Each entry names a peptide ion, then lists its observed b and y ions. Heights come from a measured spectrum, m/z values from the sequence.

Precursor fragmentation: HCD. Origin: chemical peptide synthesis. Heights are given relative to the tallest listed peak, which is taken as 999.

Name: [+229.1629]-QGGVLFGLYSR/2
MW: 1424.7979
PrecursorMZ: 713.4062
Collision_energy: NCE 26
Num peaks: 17
175.119 400 y1
262.151 80 y2
358.229 909 b1
415.250 160 b2
425.214 110 y3
472.272 110 b3
571.340 440 b4
595.320 230 y5
684.424 410 b5
742.388 200 y6
831.493 320 b6
855.472 260 y7
888.514 350 b7
954.541 80 y8
1001.598 629 b8
1011.562 140 y9
1068.584 999 y10

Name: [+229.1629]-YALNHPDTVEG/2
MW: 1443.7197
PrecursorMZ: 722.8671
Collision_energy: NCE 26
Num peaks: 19
205.082 20 y2
304.150 10 y3
393.234 40 b1
405.198 20 y4
414.732 160 b5++
463.258 30 b6++
464.271 40 b2
520.772 549 b7++
571.296 529 b8++
577.355 60 b3
617.278 480 y6
620.830 569 b9++
685.351 999 b10++
691.398 270 b4
754.337 40 y7
828.457 609 b5
868.380 10 y8
1040.536 20 b7
1052.501 10 y10

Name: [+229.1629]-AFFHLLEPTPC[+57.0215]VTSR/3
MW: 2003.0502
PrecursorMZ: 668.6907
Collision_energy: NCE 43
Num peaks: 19
175.119 120 y1
262.151 30 y2
301.207 240 b1
360.179 50 y6++
363.199 40 y3
366.705 460 b4++
423.247 50 b5++
448.276 599 b2
462.267 50 y4
544.311 10 b7++
595.344 999 b3
622.298 50 y5
719.350 140 y6
732.403 170 b4
820.398 20 y7
845.487 20 b5
917.451 160 y8
1046.494 30 y9
1159.578 20 y10

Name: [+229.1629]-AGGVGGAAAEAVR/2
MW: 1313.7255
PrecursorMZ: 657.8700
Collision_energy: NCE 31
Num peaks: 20
175.119 999 y1
274.187 60 y2
301.207 589 b1
345.224 759 y3
358.229 190 b2
415.250 210 b3
474.267 20 y4
514.319 290 b4
545.304 40 y5
571.340 90 b5
616.341 30 y6
628.362 60 b6
687.378 20 y7
699.399 100 b7
770.436 100 b8
801.421 130 y9
841.473 70 b9
900.490 20 y10
957.511 10 y11
970.516 20 b10

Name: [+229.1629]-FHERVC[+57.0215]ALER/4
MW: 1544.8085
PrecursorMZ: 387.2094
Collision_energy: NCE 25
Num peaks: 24
175.119 420 y1
209.126 40 y3++
257.652 180 b2++
267.152 80 b4+++
300.175 30 b5+++
304.162 569 y2
322.174 30 b3++
353.518 380 b6+++
377.197 100 b7+++
377.239 260 b1
390.533 150 y9+++
400.224 100 b4++
417.246 450 y3
449.758 70 b5++
452.245 220 y7++
457.906 30 b9+++
488.283 180 y4
516.766 999 y8++
529.774 410 b6++
565.292 470 b7++
585.296 70 y9++
621.834 100 b8++
648.313 50 y5
747.382 40 y6

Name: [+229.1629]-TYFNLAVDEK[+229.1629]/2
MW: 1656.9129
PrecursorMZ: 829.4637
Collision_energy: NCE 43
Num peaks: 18
331.218 999 b1
376.276 529 y1
494.281 589 b2
505.318 749 y2
620.345 230 y3
641.350 290 b3
719.414 140 y4
755.393 579 b4
790.451 150 y5
868.477 230 b5
903.535 50 y6
939.514 150 b6
1017.578 30 y7
1038.582 30 b7
1153.609 50 b8
1164.646 30 y8
1282.652 10 b9
1327.710 20 y9

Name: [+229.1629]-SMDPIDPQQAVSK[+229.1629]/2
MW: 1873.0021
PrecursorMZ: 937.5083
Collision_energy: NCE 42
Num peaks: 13
317.202 300 b1
376.276 250 y1
448.243 150 b2
463.308 310 y2
562.376 120 y3
563.270 999 b3
633.413 100 y4
660.322 70 b4
761.472 70 y5
773.406 50 b5
888.433 280 b6
986.583 150 y7
1101.610 10 y8

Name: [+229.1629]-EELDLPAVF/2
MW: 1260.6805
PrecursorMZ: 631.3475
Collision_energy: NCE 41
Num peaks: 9
166.086 50 y1
265.155 20 y2
359.213 40 b1
488.255 90 b2
601.339 70 b3
716.366 999 b4
829.450 529 b5
926.503 90 b6
997.540 70 b7

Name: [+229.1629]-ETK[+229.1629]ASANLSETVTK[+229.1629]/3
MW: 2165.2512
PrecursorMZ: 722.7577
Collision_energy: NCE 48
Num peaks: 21
359.213 569 b1
376.276 859 y1
409.263 180 b3++
444.781 250 b4++
460.260 270 b2
477.323 869 y2
488.297 500 b5++
523.816 280 b6++
576.392 250 y3
580.837 999 b7++
637.379 190 b8++
677.440 170 y4
680.895 100 b9++
745.417 50 b10++
806.482 50 y5
817.518 120 b3
888.555 80 b4
893.514 100 y6
975.588 100 b5
1046.625 30 b6
1160.668 90 b7

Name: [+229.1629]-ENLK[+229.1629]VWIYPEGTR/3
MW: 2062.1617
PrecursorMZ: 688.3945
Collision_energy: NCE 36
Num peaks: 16
175.119 439 y1
333.188 536 y3
359.213 146 b1
472.302 707 b4++
473.256 146 b2
521.837 731 b5++
559.283 463 y5
614.876 999 b6++
671.418 975 b7++
722.347 341 y6
752.950 487 b8++
835.431 292 y7
852.985 146 y12++
865.998 195 b10++
1021.510 292 y8
1120.579 171 y9

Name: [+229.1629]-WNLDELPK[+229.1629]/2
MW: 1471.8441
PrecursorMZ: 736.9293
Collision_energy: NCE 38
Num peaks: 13
376.276 230 y1
416.250 210 b1
473.328 999 y2
530.292 180 b2
586.413 150 y3
643.377 80 b3
715.455 200 y4
758.403 350 b4
830.482 80 y5
887.446 310 b5
943.566 50 y6
1000.530 190 b6
1057.609 80 y7

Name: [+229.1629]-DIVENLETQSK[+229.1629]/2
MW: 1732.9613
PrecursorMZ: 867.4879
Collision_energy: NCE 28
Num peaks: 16
345.197 999 b1
376.276 400 y1
458.281 799 b2
463.308 500 y2
557.350 699 b3
591.366 300 y3
686.392 500 b4
692.414 599 y4
800.435 400 b5
821.457 400 y5
913.519 300 b6
934.541 200 y6
1042.562 200 b7
1048.584 300 y7
1177.626 200 y8
1276.695 200 y9

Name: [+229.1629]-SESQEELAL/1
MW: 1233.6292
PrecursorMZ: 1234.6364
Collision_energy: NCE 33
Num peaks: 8
317.202 110 b1
446.245 260 b2
533.277 170 b3
661.335 280 b4
790.378 480 b5
919.421 999 b6
1032.505 559 b7
1103.542 360 b8